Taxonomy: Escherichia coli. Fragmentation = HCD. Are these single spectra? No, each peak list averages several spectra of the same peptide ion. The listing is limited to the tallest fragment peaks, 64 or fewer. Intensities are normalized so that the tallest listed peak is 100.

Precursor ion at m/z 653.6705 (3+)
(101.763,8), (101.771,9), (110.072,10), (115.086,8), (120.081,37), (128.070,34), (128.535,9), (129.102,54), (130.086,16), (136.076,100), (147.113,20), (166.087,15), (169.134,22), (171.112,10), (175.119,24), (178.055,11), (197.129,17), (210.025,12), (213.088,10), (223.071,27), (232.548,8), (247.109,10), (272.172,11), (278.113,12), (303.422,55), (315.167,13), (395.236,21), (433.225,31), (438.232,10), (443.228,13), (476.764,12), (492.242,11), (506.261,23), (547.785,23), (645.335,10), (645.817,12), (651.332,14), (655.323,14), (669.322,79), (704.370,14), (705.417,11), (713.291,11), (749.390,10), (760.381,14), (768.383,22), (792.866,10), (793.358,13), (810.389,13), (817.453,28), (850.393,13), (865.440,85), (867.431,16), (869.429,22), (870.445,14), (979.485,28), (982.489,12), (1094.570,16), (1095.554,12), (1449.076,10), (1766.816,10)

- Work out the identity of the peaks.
  y_1 147.113, y_5 506.261, y_6 669.322, y_7 768.383, y_8 865.440, y_8^2+ 433.225, y_9 979.485, b_6 704.370, b_7 817.453, b_9 1094.570, b_9^2+ 547.785, y_1-18 129.102, y_1-17 130.086, PV-28 internal 169.134, PV internal 197.129, YN internal 278.113, AKD internal 315.167, Imm-F 120.081, Imm-Y 136.076

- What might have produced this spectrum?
  KAKDFNIYNPVYGNTSK (0.99)

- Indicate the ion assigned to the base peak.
  The peak at m/z 136.076 is Imm-Y: the immonium ion of tyrosine.

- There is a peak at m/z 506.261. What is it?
  Assignment for m/z 506.261: y_5, i.e. the last 5 residues (GNTSK), charge 1+.

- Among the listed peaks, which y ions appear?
  y1, y5, y6, y7, y8 and y9.

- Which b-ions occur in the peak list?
  b6, b7 and b9.